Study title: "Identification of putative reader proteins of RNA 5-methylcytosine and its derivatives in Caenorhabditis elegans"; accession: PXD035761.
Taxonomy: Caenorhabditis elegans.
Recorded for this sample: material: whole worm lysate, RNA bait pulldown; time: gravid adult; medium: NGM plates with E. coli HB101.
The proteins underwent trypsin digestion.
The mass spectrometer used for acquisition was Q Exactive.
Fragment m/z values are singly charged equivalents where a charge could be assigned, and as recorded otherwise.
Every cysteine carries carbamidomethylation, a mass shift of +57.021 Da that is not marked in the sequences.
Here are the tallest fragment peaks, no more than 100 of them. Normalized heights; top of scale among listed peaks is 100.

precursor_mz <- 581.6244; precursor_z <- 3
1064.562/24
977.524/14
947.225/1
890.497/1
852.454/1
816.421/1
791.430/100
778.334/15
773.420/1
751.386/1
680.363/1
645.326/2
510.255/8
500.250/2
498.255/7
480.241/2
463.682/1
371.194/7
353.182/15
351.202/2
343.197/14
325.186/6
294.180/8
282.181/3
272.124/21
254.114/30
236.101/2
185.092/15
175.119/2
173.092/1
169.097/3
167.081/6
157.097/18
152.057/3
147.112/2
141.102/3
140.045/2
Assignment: RVEDYDITATLDGFK
ID confidence: probable
Intensity explained: 9% | Cleavages seen: 8 of 14 | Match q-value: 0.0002 | Protein match: Nicotinic receptor-associated protein 4 (nra-4, H2KYE0) | Protein positions: 758-772 | Observed mass: 1741.851 Da
Identified fragments: 147.112 (y1) | 294.180 (y2) | 351.202 (y3) | 500.250 (b4) | 680.363 (y6) | 751.386 (y7) | 778.334 (b6) | 852.454 (y8)